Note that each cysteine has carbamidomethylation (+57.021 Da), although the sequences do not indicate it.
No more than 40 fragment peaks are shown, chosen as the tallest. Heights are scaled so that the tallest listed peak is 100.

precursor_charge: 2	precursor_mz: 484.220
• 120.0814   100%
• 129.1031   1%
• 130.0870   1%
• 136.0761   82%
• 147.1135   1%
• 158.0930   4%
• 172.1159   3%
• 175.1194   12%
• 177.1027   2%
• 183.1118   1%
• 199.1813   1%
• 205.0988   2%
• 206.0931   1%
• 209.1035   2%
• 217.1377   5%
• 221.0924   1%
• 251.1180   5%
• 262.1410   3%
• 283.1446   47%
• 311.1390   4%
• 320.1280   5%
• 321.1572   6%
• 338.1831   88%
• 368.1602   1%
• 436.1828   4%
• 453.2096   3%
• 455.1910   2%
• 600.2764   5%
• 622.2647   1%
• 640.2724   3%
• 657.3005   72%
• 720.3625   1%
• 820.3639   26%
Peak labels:
120.0814 → imm(F)
338.1831 → y(2)
136.0761 → imm(Y)
657.3005 → y(5)
283.1446 → a(2)
820.3639 → y(6)
175.1194 → y(1)
321.1572 → y(2)-NH3
600.2764 → y(4)
436.1828 → y(3)-NH3
311.1390 → b(2)
158.0930 → y(1)-NH3
640.2724 → y(5)-NH3
453.2096 → y(3)
205.0988 → int GF
177.1027 → int GF-CO
368.1602 → b(3)
221.0924 → int YG
Sequence: FYGFDYR (confidence 99%)
Formula: C48H58N10O12; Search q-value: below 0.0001; Protein match: UTP--glucose-1-phosphate uridylyltransferase (galU, Q57A12); Measured neutral mass: 966.425 Da; Order not shown by the fragments: none

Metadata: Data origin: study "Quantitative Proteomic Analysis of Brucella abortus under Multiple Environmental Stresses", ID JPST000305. This one is from Brucella abortus. Experimental condition: strain: 104-M; material: cells. Proteins were subjected to digestion with trypsin. The peptides were measured on Q Exactive.